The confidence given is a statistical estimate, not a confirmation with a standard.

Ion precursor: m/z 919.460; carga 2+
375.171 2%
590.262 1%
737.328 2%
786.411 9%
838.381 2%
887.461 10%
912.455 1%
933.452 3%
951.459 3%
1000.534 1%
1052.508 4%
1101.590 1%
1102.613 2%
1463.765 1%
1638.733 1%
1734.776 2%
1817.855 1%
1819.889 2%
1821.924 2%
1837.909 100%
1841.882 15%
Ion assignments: y7 (786.411), y8 +T (887.461), y9 +I (1000.534), y10 +T (1101.590), y13 +SQF (1463.765), b2 +C(+57.02)K(+86.04) (375.171), b4 +SQ (590.262), b5 +F (737.328), b6 +T (838.381), b7 +I (951.459), b8 +T (1052.508), b7-H2O (933.452), p (1837.909)
Rank 1: C(+57.02)K(+86.04)SQFTITPGSEQIR (40%)

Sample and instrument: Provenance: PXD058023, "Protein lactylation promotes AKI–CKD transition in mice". The sample material stems from Mus musculus. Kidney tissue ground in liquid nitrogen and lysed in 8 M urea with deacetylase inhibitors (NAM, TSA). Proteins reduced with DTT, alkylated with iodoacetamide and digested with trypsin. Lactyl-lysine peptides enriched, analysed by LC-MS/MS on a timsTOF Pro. Recorded for this sample: material: kidney. Digestion: trypsin. Acquisition was done on timsTOF Pro. Multiply charged fragments may be listed at their singly charged m/z, since the data were charge-deconvoluted.